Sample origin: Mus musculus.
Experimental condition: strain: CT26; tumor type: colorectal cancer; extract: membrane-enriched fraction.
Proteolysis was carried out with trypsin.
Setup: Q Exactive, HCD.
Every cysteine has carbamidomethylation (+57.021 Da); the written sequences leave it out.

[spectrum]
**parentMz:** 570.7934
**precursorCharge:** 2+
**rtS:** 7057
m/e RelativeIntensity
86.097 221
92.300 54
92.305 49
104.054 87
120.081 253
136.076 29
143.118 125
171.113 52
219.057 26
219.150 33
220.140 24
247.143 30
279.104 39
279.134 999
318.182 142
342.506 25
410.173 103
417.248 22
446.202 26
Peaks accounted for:
- y2, 279.13
- y3, 410.17
- b2, 171.11
- b3, 318.18
- b4, 417.25
- a2, 143.12
- int FV-28, 219.15
- int FV, 247.14
- Imm-L/I, 86.10
- Imm-M, 104.05
- Imm-F, 120.08
- Imm-Y, 136.08
What it could be: {"GIFVQSVMPY": 0.99}
Modified residues: none
Elemental formula: C54H81N11O14S
Monoisotopic mass: 1139.5685 Da
Precursor mass error: +3.3 ppm
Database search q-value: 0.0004
Source protein: Very-long-chain 3-oxoacyl-CoA reductase (Hsd17b12, O70503)
Protein's organism: Mus musculus
Peptide ends: one end was not made by the enzyme
Stretches of unproven order: G1-I2, Q5-V7, P9-Y10